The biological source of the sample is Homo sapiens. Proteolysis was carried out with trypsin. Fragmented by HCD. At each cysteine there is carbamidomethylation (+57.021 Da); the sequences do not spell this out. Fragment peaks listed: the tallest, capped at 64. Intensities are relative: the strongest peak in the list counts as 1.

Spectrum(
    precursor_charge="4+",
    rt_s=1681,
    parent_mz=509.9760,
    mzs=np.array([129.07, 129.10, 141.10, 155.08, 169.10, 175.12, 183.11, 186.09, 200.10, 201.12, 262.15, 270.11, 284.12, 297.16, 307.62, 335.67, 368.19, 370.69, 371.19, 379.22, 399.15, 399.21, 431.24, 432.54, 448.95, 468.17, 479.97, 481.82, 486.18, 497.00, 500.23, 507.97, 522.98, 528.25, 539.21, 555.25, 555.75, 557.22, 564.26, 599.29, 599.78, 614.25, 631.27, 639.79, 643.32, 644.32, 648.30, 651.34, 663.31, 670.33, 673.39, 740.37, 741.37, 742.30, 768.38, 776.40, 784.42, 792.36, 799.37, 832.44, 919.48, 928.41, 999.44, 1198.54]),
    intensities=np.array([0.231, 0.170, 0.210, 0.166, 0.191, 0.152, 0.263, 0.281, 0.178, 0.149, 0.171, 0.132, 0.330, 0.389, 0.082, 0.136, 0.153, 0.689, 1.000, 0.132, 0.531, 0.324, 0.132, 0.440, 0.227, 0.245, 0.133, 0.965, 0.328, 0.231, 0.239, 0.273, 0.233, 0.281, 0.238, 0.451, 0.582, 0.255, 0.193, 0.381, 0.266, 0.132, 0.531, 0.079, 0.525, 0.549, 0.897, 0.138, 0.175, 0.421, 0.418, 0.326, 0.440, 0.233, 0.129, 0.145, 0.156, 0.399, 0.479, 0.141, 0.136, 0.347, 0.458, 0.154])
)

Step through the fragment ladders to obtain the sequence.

A neutral mass of 2035.875 Da follows from the precursor at m/z 509.9760 with charge 4+.

From the C-terminus, the y series, with water plus one proton (19.018) as its origin:
y1 175.12: +156.10 = R
y2 262.15: +87.03 = S
y3 399.21: +137.06 = H
y4 528.25: +129.04 = E
y5 599.29: +71.04 = A
y6 670.33: +71.04 = A
y7 799.37: +129.04 = E
y8 928.41: +129.04 = E
y9 999.44: +71.03 = A
y11 1198.54: +199.10 = a gap, perhaps A + Q
From the end of the y ladder to the whole peptide (MH+): 838.34 = an open gap

b series | from N-terminus | start H+ (1.007):
b2 155.08: +154.07 = a gap, perhaps G + P
b3 284.12: +129.04 = E
b4 399.15: +115.03 = D
b5 486.18: +87.03 = S
b6 557.22: +71.04 = A
b7 614.25: +57.03 = G
b8 742.30: +128.05 = Q

The complement of y 1198.54 lies 97.05 from b 742.30: P

These steps get as far as [154.07 Da]EDSAGQP[199.10 Da]AEEAAEHSR, leaving the gaps open.

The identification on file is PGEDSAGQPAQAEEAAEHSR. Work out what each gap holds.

154.07: PG, 154.074 by calculation
199.10: AQ, 199.096 by calculation
Calculated mass 2035.883 Da; observed 2035.875 Da.

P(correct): 99%
Assigned peaks:
- 648.30: y12++
- 555.75: y10-NH3++
- 399.15: b4
- 799.37: y7
- 999.44: y9
- 555.25: y10-H2O++
- 432.54: y12+++
- 670.33: y6
- 297.16: QPA internal
- 599.29: y5
- 928.41: y8
- 284.12: b3
- 486.18: b5
- 399.21: y3
- 186.09: GQ internal
- 528.25: y4
- 599.78: y11++
- 557.22: b6
- 468.17: b5-H2O
- 500.23: y9++
- 539.21: b6-H2O
- 742.30: b8
- 129.07: AG internal
- 141.10: PA-CO internal
- 564.26: y10++
- 169.10: PA internal
- 200.10: AQ internal
- 262.15: y2
- 155.08: b2
- 1198.54: y11
- 368.19: PAQA internal
- 175.12: y1
- 335.67: y6++
- 614.25: b7
- 639.79: y12-NH3++